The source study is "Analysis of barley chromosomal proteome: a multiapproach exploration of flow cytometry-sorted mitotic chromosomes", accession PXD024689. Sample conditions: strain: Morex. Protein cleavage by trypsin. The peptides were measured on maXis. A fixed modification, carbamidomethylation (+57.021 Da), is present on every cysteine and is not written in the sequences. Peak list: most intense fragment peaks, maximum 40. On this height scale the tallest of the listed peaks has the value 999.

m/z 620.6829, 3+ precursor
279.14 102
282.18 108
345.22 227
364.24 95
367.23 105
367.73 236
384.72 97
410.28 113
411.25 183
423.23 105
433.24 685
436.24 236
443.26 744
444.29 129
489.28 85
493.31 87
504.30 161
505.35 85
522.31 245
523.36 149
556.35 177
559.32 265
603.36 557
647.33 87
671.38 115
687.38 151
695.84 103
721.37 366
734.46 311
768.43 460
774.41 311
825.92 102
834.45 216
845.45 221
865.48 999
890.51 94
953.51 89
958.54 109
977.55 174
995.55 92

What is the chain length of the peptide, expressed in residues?
The peptide has 18 residues.

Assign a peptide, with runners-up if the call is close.
HILASVISSSPPDIPQAK
Estimated probability: 99%

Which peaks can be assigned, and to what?
b3 364.24 | b7++ 367.73 | y7++ 384.72 | b8++ 411.25 | int. PPDI 423.23 | y8++ 433.24 | y4 443.26 | b10-H2O++ 489.28 | b5-H2O 504.30 | b5 522.31 | y5 556.35 | b6-H2O 603.36 | y6 671.38 | b7 734.46 | y7 768.43 | y8 865.48 | b9-H2O 890.51 | b10-H2O 977.55